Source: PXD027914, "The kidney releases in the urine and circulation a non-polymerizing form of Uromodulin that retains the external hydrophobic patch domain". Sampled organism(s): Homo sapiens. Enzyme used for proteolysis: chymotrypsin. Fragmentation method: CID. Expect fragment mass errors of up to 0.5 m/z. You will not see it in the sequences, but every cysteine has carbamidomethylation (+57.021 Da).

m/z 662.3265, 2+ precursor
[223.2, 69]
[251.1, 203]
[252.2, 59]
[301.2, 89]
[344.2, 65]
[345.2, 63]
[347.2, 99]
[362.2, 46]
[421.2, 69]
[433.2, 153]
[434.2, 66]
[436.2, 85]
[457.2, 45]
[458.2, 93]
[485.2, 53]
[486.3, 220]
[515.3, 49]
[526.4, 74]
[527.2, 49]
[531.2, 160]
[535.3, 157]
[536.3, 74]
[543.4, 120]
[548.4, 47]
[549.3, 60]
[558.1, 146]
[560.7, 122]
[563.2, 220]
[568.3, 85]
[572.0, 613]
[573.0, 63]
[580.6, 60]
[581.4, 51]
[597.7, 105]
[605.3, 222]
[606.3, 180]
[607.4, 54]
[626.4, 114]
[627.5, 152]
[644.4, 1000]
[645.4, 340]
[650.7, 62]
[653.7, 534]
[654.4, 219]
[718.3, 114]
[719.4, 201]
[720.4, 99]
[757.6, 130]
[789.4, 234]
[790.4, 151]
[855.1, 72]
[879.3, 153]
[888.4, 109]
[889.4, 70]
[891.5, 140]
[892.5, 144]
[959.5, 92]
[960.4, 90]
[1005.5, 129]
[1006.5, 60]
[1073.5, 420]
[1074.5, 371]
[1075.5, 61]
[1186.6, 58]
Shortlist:
- HLNAVALGDGGHY, 99%
Modifications: none
Error: +1.3 ppm
Explained intensity: 46%
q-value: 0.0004
Species: Homo sapiens
Measured neutral mass: 1322.638 Da
Residues whose order the peaks leave open: none
Peak identities: 433.2 (y_4), 548.4 (y_5), 605.3 (y_6), 718.3 (y_7), 789.4 (y_8), 888.4 (y_9), 959.5 (y_10), 1073.5 (y_11), 1186.6 (y_12), 251.1 (b_2), 436.2 (b_4), 535.3 (b_5), 719.4 (b_7), 891.5 (b_9), 1005.5 (b_11), 572.0 (b_12 2+), 301.2 (y_2-H2O), 531.2 (y_5-NH3), 347.2 (b_3-H2O), 223.2 (a_2), 653.7 (prec-H2O 2+), 536.3 (b_5 iso1), 720.4 (b_7 iso1), 790.4 (y_8 iso1), 889.4 (y_9 iso1), 1006.5 (b_11 iso1)